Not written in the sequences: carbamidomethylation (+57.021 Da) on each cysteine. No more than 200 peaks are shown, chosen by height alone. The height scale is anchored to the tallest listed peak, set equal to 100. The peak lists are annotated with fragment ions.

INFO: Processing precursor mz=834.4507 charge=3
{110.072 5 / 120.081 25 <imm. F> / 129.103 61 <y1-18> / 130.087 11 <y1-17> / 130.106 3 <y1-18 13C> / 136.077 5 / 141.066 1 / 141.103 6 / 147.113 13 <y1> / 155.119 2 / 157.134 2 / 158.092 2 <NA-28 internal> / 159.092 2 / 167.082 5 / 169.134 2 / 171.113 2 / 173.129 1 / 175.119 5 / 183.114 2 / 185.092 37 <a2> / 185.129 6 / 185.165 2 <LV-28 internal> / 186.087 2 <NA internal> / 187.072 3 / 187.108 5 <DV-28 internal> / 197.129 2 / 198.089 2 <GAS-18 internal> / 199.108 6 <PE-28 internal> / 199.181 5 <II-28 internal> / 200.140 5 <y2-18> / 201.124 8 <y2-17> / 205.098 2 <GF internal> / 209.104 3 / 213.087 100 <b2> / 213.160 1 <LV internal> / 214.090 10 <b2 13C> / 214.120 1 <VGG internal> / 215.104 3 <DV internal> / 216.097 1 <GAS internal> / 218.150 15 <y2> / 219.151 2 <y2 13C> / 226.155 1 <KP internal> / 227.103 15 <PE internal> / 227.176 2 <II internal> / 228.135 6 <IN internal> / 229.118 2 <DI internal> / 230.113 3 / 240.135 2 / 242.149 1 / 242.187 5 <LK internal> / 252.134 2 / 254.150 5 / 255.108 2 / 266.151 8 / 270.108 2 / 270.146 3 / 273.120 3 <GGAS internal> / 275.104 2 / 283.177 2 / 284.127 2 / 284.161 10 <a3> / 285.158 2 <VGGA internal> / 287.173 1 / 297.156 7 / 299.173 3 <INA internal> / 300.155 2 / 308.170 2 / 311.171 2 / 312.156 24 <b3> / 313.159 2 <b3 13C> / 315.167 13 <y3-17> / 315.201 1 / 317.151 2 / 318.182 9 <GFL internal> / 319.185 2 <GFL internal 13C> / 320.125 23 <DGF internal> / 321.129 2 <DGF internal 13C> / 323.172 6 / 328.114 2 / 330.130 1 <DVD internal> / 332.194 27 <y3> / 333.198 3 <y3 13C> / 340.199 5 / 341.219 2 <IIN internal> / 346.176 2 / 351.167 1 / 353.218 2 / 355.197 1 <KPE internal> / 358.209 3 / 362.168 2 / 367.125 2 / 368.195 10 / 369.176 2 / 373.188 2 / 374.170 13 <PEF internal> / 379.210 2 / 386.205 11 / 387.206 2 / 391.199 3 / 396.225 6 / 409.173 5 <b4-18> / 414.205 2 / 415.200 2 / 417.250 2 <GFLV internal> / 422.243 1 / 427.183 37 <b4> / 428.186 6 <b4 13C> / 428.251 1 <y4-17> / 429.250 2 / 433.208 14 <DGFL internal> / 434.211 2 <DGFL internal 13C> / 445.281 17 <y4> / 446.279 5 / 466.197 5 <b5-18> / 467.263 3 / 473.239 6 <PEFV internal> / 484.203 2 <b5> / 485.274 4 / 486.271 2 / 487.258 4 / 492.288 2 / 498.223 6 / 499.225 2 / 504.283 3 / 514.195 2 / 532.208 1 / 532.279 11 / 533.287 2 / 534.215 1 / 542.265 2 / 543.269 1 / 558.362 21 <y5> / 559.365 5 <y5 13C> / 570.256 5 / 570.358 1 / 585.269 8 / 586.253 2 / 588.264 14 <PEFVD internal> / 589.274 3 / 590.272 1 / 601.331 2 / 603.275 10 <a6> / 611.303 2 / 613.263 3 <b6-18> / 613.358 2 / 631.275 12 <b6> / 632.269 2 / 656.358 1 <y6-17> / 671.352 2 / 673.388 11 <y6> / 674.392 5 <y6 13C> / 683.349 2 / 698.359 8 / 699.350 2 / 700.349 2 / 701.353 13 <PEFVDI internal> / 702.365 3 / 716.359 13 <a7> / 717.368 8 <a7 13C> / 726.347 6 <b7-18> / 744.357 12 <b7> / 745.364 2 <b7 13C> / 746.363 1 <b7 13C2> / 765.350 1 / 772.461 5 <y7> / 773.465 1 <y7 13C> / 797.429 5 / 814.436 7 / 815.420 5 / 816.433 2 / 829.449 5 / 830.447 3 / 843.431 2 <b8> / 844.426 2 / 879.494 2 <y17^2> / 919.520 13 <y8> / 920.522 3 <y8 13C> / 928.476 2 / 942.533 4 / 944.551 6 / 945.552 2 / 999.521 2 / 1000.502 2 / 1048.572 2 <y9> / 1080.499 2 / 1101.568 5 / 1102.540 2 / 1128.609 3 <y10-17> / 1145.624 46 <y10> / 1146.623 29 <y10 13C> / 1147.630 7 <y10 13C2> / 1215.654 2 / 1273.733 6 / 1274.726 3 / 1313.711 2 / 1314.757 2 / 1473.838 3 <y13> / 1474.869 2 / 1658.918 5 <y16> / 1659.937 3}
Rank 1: PDVDGFLVGGASLKPEFVDIINAK, very strong, 99%
Modified residues: none
Mass error: +3.6 ppm
Bonds covered: 18 of 23
Neutral mass: 2500.330 Da

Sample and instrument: The sample was obtained from Homo sapiens. Acquired with HCD fragmentation.